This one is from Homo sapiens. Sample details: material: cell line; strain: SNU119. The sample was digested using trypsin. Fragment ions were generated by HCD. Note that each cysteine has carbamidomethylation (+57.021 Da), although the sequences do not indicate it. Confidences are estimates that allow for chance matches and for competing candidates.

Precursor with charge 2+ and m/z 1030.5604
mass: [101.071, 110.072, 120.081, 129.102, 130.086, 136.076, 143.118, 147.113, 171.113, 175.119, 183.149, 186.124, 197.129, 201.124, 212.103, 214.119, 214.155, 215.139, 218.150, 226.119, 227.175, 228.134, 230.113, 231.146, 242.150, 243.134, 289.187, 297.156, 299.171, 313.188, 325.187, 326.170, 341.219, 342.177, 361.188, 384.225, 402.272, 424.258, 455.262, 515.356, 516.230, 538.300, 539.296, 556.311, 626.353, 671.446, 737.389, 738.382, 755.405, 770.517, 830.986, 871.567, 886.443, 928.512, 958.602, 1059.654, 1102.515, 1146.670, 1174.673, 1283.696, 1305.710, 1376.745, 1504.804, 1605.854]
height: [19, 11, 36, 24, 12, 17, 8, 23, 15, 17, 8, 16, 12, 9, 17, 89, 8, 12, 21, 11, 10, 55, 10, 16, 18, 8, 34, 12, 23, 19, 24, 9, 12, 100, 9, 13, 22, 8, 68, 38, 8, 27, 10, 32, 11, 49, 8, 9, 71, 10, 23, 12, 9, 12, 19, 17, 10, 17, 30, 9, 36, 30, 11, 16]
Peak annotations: 101.071 -> imm Q, 129.102 -> y(1)-H2O, 130.086 -> y(1)-NH3, 147.113 -> y(1), 186.124 -> a(2), 197.129 -> int. LT-H2O, 201.124 -> y(2)-NH3, 212.103 -> int. TQ-H2O, 214.119 -> b(2), 214.155 -> int. QL-CO, 215.139 -> int. LT, 218.150 -> y(2), 227.175 -> int. LL, 228.134 -> int. VQ, 230.113 -> int. TQ, 242.150 -> int. QL, 289.187 -> y(3), 341.219 -> int. VQL, 342.177 -> b(3), 402.272 -> y(4), 455.262 -> b(4), 515.356 -> y(5), 538.300 -> b(5)-H2O, 556.311 -> b(5), 671.446 -> y(7), 737.389 -> b(7)-H2O, 738.382 -> b(7)-NH3, 755.405 -> b(7), 770.517 -> y(8), 871.567 -> y(9), 886.443 -> b(8), 958.602 -> y(10), 1102.515 -> b(10), 1174.673 -> y(12), 1305.710 -> y(13), 1376.745 -> y(14), 1504.804 -> y(15), 1605.854 -> y(16)
Leading candidate: [Carbamyl]-AVQLTQAMDTSTVGVLLAAK, high
Modifications: carbamylation on the N-terminus; Monoisotopic mass: 2059.0983 Da; Share of listed intensity explained: 73%; Protein match: Protein transport protein Sec31A (SEC31A, O94979); Position in protein: 730-749; Taxon: Homo sapiens; Neutral mass: 2059.106 Da